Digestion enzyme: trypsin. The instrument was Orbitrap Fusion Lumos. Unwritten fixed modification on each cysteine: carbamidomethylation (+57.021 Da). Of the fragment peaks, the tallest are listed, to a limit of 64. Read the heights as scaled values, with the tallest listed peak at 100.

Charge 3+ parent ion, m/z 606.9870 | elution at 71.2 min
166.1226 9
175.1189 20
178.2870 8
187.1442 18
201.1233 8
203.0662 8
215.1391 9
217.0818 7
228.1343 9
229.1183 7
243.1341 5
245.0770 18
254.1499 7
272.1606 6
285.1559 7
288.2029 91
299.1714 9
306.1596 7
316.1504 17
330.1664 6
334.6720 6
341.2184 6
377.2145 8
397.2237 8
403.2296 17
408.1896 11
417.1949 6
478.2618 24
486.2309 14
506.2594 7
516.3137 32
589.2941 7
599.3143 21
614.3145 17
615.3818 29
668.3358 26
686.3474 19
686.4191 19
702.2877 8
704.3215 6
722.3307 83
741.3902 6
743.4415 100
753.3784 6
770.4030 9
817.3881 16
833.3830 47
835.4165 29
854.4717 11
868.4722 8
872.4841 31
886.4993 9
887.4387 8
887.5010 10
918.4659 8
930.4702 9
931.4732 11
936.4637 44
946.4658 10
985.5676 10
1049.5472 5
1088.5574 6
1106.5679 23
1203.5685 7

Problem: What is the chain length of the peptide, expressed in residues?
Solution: 17 amino acid residues.

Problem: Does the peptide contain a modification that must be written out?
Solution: No modifications to list.

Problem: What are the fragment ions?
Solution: 175.12 = y1, 203.07 = b2, 228.13 = internal-AVG, 254.15 = internal-GIT-H2O, 272.16 = internal-GIT, 285.16 = internal-NAV, 299.17 = internal-LNA, 316.15 = b3, 330.17 = internal-TLD, 341.22 = internal-ILN, 377.21 = y3, 478.26 = y4, 589.29 = y5-H2O, 614.31 = b6, 704.32 = y6-H2O, 722.33 = y6, 753.38 = b8-NH3, 770.40 = b8, 835.42 = y7, 936.46 = y8, 1049.55 = y9, 1088.56 = y10-H2O, 1106.57 = y10

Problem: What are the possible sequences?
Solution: {"SDILNAVGITLDETTTR": "near certain"}
Looks chimeric with: ERAEISM[Oxidation]LEGAVLDIR (3+, m/z 606.65): 288.20 = y2, 403.23 = y3, 486.23 = b4, 516.31 = y4, 599.31 = b5, 615.38 = y5, 686.35 = b6, 686.42 = y6, 743.44 = y7, 833.38 = b7, 872.48 = y8, 946.47 = b8, 985.57 = y9, 1203.57 = b11